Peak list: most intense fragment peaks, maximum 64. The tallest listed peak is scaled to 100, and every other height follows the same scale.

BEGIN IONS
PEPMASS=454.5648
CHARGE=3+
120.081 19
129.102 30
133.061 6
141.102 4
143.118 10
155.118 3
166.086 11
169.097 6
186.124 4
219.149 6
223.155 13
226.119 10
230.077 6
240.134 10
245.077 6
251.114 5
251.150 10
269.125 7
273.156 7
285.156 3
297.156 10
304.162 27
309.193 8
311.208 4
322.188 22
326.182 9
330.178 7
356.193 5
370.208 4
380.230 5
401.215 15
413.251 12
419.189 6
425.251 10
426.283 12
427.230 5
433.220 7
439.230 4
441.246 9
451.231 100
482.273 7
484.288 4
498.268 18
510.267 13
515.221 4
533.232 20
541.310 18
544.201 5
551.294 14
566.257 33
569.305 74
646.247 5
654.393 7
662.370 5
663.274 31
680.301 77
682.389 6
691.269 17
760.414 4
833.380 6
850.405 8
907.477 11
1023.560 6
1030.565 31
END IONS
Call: SGKAPAGLNDERF
Reliability: 99%
Calculated monoisotopic mass: 1360.6735 Da | Error: -0.7 ppm | Share of listed intensity explained: 61% | Bonds covered: 9 of 12 | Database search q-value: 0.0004 | Protein: NUC153 domain-containing protein (CELE_F58B3.4, Q20969) | Location: 6-18 | Measured neutral mass: 1360.673 Da | Termini: one end was not made by the enzyme | Stretches of unproven order: S1-K3, A4-P5
Annotation: immonium F (120.081), int(AP-CO) (141.102), y1 (166.086), int(AP) (169.097), int(GK) (186.124), y3++ (226.119), int(ND) (230.077), int(APA) (240.134), int(DE) (245.077), b3 (273.156), b7++ (285.156), int(APAG) (297.156), y2 (322.188), b4-H2O (326.182), int(AGLN) (356.193), a5 (413.251), y3-H2O (433.220), b5 (441.246), y3 (451.231), int(NDER) (515.221), a7 (541.310), b7-H2O (551.294), y4 (566.257), b7 (569.305), a8 (654.393), y5-NH3 (663.274), y5 (680.301), b8 (682.389), y7-NH3 (833.380), y7 (850.405)

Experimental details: Species of origin: Caenorhabditis elegans. The sample: strain: syp-4::ha(ie29); gfp::cosa-1(meIs8); genotype: HA-tagged SYP-4, GFP-tagged COSA-1; material: meiotic nuclei from germline; time: young adult (48 hours after L1); medium: peptone-enriched nematode growth medium with E. coli OP50; treatment: bait: anti-HA antibody (SYP-4::HA); extract: anti-HA immunoprecipitation, in-gel digestion. enzyme=chymotrypsin.